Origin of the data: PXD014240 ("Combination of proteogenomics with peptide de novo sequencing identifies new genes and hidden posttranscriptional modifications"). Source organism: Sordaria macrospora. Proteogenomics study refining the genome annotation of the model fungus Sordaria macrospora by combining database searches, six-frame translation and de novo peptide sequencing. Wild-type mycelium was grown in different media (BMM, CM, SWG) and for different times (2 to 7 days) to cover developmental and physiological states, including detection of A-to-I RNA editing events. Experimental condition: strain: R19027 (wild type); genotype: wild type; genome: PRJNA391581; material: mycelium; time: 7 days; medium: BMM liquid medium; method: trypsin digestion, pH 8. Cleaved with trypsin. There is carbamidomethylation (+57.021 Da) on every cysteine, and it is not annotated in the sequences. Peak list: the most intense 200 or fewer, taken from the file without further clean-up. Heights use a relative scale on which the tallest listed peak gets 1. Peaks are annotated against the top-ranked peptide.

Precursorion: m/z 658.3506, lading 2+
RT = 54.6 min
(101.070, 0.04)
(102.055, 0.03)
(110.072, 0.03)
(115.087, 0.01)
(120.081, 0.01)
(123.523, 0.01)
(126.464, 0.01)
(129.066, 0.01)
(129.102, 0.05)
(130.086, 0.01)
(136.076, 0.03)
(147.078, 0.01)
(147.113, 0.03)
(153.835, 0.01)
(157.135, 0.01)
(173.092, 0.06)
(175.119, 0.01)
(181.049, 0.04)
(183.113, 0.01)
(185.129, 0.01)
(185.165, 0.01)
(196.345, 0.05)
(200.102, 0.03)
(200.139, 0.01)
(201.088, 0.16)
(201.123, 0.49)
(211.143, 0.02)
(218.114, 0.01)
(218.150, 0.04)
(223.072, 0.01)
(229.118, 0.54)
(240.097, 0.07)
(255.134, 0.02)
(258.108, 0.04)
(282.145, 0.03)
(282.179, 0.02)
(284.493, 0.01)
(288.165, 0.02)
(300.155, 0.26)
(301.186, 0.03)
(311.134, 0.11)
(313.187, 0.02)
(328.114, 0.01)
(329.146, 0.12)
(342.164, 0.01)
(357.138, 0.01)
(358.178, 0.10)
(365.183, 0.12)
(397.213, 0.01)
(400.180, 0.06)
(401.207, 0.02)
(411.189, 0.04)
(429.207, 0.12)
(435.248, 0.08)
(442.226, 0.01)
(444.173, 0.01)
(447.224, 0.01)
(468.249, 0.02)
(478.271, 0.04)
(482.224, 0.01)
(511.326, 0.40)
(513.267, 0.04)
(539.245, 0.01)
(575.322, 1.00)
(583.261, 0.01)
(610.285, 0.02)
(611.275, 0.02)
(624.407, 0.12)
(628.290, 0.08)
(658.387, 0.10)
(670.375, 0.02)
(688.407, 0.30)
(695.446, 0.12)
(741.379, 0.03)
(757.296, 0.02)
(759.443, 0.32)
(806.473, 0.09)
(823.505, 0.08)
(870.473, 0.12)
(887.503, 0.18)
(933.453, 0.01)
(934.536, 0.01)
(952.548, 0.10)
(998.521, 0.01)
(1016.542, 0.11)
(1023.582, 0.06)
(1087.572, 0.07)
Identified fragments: y5 (575.32), b2 (229.12), a2 (201.12), y5-CH4SO (511.33), y7 (759.44), y6 (688.41), b3 (300.16), y8 (887.50), AE internal (201.09), y8-NH3 (870.47), y3 (365.18), y7-CH4SO (695.45), y6-CH4SO (624.41), AEQ internal (329.15), AEQ-H2O internal (311.13), y9 (1016.54), PLM(ox) internal (358.18), y9-CH4SO (952.55), y8-CH4SO (823.51), b6 (628.29), EQ-H2O internal (240.10), y10 (1087.57), AEQA internal (400.18), AE-CO internal (173.09), y10-CH4SO (1023.58), y1-H2O (129.10), b4-H2O (411.19), EQ internal (258.11), y4 (478.27), y2 (218.15), imm(Q) (101.07), y1 (147.11), y3-CH4SO (301.19), imm(E) (102.06), b3-H2O (282.15), b7 (741.38), QA internal (200.10), QAL internal (313.19), b6-H2O (610.29), LP internal (211.14), ALP internal (282.18), b5-H2O (539.25), LAEQ internal (442.23), LA internal (185.13), y1-NH3 (130.09), y2-H2O (200.14), LA-CO internal (157.14)
Putative peptide: DLAEQALPLM(ox)AK, probability 0.99
PTMs: oxidation on M10
Theoretical neutral mass: 1314.6853 Da
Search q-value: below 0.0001
From protein: Uncharacterized protein (SMACR_00505, A0A8S9A0Y1)
Location: 187-198
Observed mass: 1314.687 Da
Order not shown by the fragments: D1-L2